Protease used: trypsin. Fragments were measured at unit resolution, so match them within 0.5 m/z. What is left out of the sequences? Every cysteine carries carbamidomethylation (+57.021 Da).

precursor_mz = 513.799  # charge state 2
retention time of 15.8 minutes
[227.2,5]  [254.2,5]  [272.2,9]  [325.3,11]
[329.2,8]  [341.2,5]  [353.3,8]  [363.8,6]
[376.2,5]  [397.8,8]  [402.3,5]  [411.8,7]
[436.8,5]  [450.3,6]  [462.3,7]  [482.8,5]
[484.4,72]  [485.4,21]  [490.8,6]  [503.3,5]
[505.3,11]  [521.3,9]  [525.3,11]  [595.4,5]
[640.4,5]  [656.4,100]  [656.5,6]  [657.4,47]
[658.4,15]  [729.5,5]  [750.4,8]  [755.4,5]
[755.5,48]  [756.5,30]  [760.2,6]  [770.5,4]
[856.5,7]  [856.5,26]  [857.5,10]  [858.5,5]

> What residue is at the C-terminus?
Residue: arginine (R).

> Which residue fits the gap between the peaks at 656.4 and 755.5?
The difference is 99.1, which corresponds to valine (V), residue mass 99.1.

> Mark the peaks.
- y4, 484.4
- y6, 656.4
- y7, 755.5
- y8, 856.5
- b3, 272.2
- b7, 640.4
- b3-H2O, 254.2
- b4-H2O, 353.3
- b6-H2O, 525.3
- y7+i, 756.5
- y8+i, 857.5

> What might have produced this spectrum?
GLTVGDPVLR (very strong)

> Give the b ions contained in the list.
b3 and b7.